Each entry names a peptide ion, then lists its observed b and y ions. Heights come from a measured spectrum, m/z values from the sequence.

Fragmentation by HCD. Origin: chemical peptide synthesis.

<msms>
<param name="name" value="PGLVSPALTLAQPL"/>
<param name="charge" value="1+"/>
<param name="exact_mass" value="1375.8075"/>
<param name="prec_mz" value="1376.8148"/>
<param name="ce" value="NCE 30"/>
<Mz>132.102 155.081 229.155 268.166 357.213 367.234 454.266 551.319 622.356 735.440 836.488 923.556 949.572 1020.609 1148.667</Mz>
<ab>0.03 0.15 0.12 0.51 0.08 0.52 0.92 0.28 0.66 1.00 0.80 0.18 0.54 0.79 0.94</ab>
<assignment>"y1" "b2" "y2" "b3" "y3" "b4" "b5" "b6" "b7" "b8" "b9" "y9" "b10" "b11" "b12"</assignment>
</msms>

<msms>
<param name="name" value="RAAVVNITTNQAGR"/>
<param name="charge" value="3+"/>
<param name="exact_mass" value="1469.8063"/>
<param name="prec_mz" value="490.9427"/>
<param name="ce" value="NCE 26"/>
<Mz>232.140 249.163 273.143 299.183 303.178 306.185 323.667 362.727 374.191 398.251 413.251 431.236 497.319 545.279 584.825 611.362 646.327 724.446 747.374 825.494 860.458 926.542 974.501</Mz>
<ab>0.04 0.03 0.01 0.01 0.10 0.07 0.04 0.06 0.05 0.25 0.12 0.10 0.24 0.28 0.02 1.00 0.63 0.25 0.61 0.05 0.05 0.01 0.02</ab>
<assignment>"y2" "b5^2" "y5^2" "b3" "y3" "b6^2" "y6^2" "b7^2" "y7^2" "b4" "b8^2" "y4" "b5" "y5" "b11^2" "b6" "y6" "b7" "y7" "b8" "y8" "b9" "y9"</assignment>
</msms>

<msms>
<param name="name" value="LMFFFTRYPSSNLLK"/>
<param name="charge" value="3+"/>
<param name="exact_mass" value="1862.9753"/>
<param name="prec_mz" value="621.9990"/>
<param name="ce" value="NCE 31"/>
<Mz>147.113 244.166 245.132 260.197 373.281 392.200 539.306 574.356 589.830 663.364 736.898 746.358 758.441 810.433 875.953 921.504 1325.721 1491.709</Mz>
<ab>0.20 0.02 0.22 0.10 0.03 0.04 0.03 0.02 0.08 0.24 0.41 0.02 0.09 1.00 0.25 0.05 0.02 0.03</ab>
<assignment>"y1" "y4^2" "b2" "y2" "y3" "b3" "y9^2" "y5" "y10^2" "y11^2" "y12^2" "b12^2" "y7" "y13^2" "y14^2" "y8" "y11" "b12"</assignment>
</msms>

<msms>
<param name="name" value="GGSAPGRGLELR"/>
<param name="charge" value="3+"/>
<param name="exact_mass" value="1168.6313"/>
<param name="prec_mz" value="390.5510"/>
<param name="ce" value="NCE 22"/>
<Mz>115.050 202.082 273.119 288.203 400.741 449.267 484.785 528.301</Mz>
<ab>0.03 0.04 0.02 0.04 0.02 1.00 0.14 0.20</ab>
<assignment>"b2" "b3" "b4" "y2" "y7^2" "y8^2" "y9^2" "y10^2"</assignment>
</msms>

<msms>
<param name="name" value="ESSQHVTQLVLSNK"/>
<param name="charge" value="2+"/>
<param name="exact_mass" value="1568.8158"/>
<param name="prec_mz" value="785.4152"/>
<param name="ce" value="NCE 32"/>
<Mz>147.113 217.082 261.156 304.114 348.188 432.173 449.207 461.272 505.749 560.340 569.231 569.833 633.862 668.300 673.424 677.378 720.894 769.348 801.483 897.406 902.531 1001.599 1010.490 1109.559 1138.658 1222.643 1309.675</Mz>
<ab>0.31 0.07 0.58 0.02 1.00 0.05 0.11 0.84 0.22 0.25 0.53 0.35 0.02 0.56 0.16 0.15 0.15 0.16 0.11 0.33 0.69 0.40 0.53 0.47 0.31 0.18 0.05</ab>
<assignment>"y1" "b2" "y2" "b3" "y3" "b4" "b8^2" "y4" "b9^2" "y5" "b5" "y10^2" "y11^2" "b6" "y6" "y12^2" "y13^2" "b7" "y7" "b8" "y8" "y9" "b9" "b10" "y10" "b11" "b12"</assignment>
</msms>

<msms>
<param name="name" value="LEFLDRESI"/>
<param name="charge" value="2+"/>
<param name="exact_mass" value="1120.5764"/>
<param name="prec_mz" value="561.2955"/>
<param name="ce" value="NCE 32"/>
<Mz>132.102 243.134 390.202 440.232 504.278 619.305 732.389 879.457 903.457 990.489 1008.500</Mz>
<ab>0.04 0.41 0.04 0.02 0.11 0.30 0.34 1.00 0.02 0.08 0.24</ab>
<assignment>"y1" "b2" "b3" "y7^2" "y4" "y5" "y6" "y7" "b7" "b8" "y8"</assignment>
</msms>

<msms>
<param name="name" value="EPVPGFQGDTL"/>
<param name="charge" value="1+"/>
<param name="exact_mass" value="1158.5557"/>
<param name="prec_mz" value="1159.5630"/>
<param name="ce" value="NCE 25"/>
<Mz>533.257 627.314 680.325 737.346 755.372 834.399 927.421 933.468 1028.468</Mz>
<ab>0.05 0.03 0.02 0.02 0.04 1.00 0.03 0.05 0.02</ab>
<assignment>"y5" "b6" "y6" "y7" "b7" "y8" "b9" "y9" "b10"</assignment>
</msms>

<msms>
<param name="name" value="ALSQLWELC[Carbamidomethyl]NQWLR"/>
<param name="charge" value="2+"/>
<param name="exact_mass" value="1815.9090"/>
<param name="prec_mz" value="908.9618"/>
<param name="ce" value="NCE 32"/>
<Mz>175.119 185.128 272.160 288.203 400.219 474.282 513.303 602.341 699.382 716.384 876.414 989.499 1101.540 1118.541 1304.620 1417.704</Mz>
<ab>0.23 0.36 0.04 0.15 0.21 0.17 0.13 0.04 0.05 0.16 0.48 0.60 0.06 0.82 1.00 0.28</ab>
<assignment>"y1" "b2" "b3" "y2" "b4" "y3" "b5" "y4" "b6" "y5" "y6" "y7" "b9" "y8" "y9" "y10"</assignment>
</msms>

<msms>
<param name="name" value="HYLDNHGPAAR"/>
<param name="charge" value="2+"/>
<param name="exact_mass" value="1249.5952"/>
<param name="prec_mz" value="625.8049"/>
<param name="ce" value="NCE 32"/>
<Mz>175.119 246.156 301.130 361.688 414.246 419.202 471.267 475.744 503.230 529.241 557.275 608.326 643.283 722.369 780.342 837.396 950.480 1005.454 1076.491 1113.544</Mz>
<ab>0.10 0.03 0.73 0.01 0.07 0.05 0.27 0.09 0.02 0.11 0.37 0.15 0.07 0.40 0.06 0.35 1.00 0.02 0.02 0.43</ab>
<assignment>"y1" "y2" "b2" "y7^2" "y4" "y8^2" "y5" "y9^2" "b9^2" "b4" "y10^2" "y6" "b5" "y7" "b6" "y8" "y9" "b9" "b10" "y10"</assignment>
</msms>

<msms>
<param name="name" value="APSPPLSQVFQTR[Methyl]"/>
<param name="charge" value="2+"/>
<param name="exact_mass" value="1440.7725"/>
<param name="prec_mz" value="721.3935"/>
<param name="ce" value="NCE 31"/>
<Mz>169.097 189.135 256.129 353.182 418.241 545.306 563.319 565.309 593.833 637.349 664.378 685.875 792.436 879.468 992.552 1089.605 1186.658 1273.690</Mz>
<ab>0.04 0.01 0.03 0.01 0.01 0.07 0.01 0.03 1.00 0.04 0.03 0.03 0.03 0.09 0.03 0.18 0.08 0.10</ab>
<assignment>"b2" "y1" "b3" "b4" "y3" "y9^2" "b6" "y4" "y10^2" "y11^2" "y5" "y12^2" "y6" "y7" "y8" "y9" "y10" "y11"</assignment>
</msms>

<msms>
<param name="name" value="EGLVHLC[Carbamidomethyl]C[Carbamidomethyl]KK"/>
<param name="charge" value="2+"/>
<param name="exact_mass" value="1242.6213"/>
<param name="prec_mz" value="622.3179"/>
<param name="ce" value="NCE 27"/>
<Mz>147.113 187.071 275.208 300.155 399.224 423.210 435.238 472.744 529.286 536.283 549.265 557.797 595.269 649.367 708.353 809.397 845.412 944.480 969.428 1057.565 1097.523</Mz>
<ab>0.33 0.18 0.09 0.61 0.11 0.55 0.13 0.51 0.21 0.28 0.19 0.55 0.49 0.25 0.56 0.09 1.00 0.22 0.09 0.01 0.20</ab>
<assignment>"y1" "b2" "y2" "b3" "b4" "y6^2" "y3" "y7^2" "y8^2" "b5" "b9^2" "y9^2" "y4" "b6" "y5" "b7" "y6" "y7" "b8" "y8" "b9"</assignment>
</msms>

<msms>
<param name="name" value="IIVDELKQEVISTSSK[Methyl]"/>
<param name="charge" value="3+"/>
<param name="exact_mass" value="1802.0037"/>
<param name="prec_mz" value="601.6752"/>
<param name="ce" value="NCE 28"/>
<Mz>227.175 326.244 335.193 436.240 523.272 534.800 560.814 570.313 617.356 636.356 681.877 683.397 735.425 739.391 788.925 845.467 864.467 939.551 992.526 1068.594 1120.621 1167.662</Mz>
<ab>0.19 0.01 0.01 0.03 0.15 0.02 0.05 0.02 0.06 0.15 0.06 0.01 0.05 0.19 1.00 0.17 0.05 0.01 0.11 0.04 0.03 0.03</ab>
<assignment>"b2" "b3" "y3" "y4" "y5" "b9^2" "y10^2" "b5" "y11^2" "y6" "y12^2" "b6" "y7" "y13^2" "y14^2" "y15^2" "y8" "b8" "y9" "b9" "y10" "b10"</assignment>
</msms>

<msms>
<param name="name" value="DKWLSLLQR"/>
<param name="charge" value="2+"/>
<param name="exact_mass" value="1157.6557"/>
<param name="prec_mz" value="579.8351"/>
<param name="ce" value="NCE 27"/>
<Mz>175.119 244.129 303.178 416.262 430.208 458.274 522.322 529.346 543.293 616.378 630.325 729.462 743.409 856.493 915.541 984.551</Mz>
<ab>0.08 0.57 0.08 0.13 0.41 0.04 0.30 0.16 0.25 0.87 0.04 0.91 0.03 0.02 1.00 0.01</ab>
<assignment>"y1" "b2" "y2" "y3" "b3" "y7^2" "y8^2" "y4" "b4" "y5" "b5" "y6" "b6" "b7" "y7" "b8"</assignment>
</msms>

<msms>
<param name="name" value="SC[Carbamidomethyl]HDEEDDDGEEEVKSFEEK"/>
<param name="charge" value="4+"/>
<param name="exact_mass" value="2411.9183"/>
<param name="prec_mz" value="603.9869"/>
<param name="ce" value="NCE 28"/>
<Mz>147.113 248.070 250.582 276.155 315.103 379.624 384.200 385.129 405.198 433.735 437.138 475.884 494.651 498.256 500.156 514.227 552.165 552.266 552.569 562.777 580.675 627.298 629.198 639.298 655.809 713.323 722.626 758.241 767.393 770.836 775.969 828.350 866.462 873.268 892.871 988.295 995.504 1124.547</Mz>
<ab>0.09 0.02 0.03 0.18 0.11 0.19 0.04 0.07 0.03 0.06 0.30 0.03 0.16 0.06 0.15 0.02 0.09 0.04 0.02 0.25 0.02 0.14 0.30 0.17 1.00 0.78 0.02 0.25 0.16 0.57 0.03 0.42 0.07 0.12 0.04 0.05 0.05 0.04</ab>
<assignment>"y1" "b2" "b4^2" "y2" "b5^2" "b6^2" "y6^2" "b3" "y3" "y7^2" "b7^2" "y12^3" "b8^2" "y8^2" "b4" "y13^3" "b9^2" "y4" "y14^3" "y9^2" "b10^2" "y10^2" "b5" "y5" "y11^2" "y12^2" "y18^3" "b6" "y6" "y13^2" "y19^3" "y14^2" "y7" "b7" "y15^2" "b8" "y8" "y9"</assignment>
</msms>